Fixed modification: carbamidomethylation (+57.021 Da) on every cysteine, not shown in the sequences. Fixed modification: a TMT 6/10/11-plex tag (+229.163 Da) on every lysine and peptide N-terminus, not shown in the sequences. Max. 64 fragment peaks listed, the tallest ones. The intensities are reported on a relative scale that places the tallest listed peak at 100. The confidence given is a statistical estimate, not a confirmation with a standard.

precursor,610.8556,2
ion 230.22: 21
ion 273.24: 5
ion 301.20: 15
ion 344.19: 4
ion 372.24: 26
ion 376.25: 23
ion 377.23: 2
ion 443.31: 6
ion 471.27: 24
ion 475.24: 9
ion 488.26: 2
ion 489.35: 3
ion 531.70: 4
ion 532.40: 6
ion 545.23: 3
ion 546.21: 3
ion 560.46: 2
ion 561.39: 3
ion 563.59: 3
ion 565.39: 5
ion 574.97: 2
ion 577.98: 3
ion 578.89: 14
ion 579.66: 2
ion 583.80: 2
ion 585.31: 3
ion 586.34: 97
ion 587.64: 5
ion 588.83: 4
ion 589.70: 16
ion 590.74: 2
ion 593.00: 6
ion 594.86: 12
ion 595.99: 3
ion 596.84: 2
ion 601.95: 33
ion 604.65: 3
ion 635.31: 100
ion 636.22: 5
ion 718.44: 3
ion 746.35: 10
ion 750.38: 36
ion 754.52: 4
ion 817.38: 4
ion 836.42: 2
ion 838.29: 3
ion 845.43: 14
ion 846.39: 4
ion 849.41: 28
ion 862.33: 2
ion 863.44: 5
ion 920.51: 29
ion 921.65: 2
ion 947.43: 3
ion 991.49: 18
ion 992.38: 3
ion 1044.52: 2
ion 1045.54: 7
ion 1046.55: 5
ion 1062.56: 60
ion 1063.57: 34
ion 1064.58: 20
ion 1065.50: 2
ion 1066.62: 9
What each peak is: y1 = 376.25, y2 = 475.24, y3 = 635.31, y4 = 750.38, y5 = 849.41, y6 = 920.51, b1 = 301.20, b2 = 372.24, b3 = 471.27, b4 = 586.34, b5 = 746.35, b6 = 845.43, a1 = 273.24, a2 = 344.19, a3 = 443.31, a6 = 817.38, precursor-H2O++ = 601.95, y1 13C = 377.23, y3 13C = 636.22, b6 13C = 846.39, y6 13C = 921.65
Interpretation: AAVDCVK, very strong, 99%
Modifications: only the fixed ones; Chemical formula: C47[13C]8H95N11[15N]2O15S; Mass error: -2.8 ppm; Share of listed intensity explained: 60%; Bond coverage: 6 of 6; From protein: Protein disulfide-isomerase A5 (Pdia5, Q5I0H9); Observed mass: 1219.697 Da; Order taken from the database: none

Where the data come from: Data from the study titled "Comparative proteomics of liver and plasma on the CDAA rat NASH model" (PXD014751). The sample originates from Rattus norvegicus. Experimental condition: strain: Han Wistar (RjHan:WI); time: 12 weeks on diet; diet: CDAA and CSAA animals mixed in one TMT plex. Digestion: trypsin. Which instrument and fragmentation? Orbitrap Fusion Lumos and CID. Expect fragment mass errors of up to 0.5 m/z.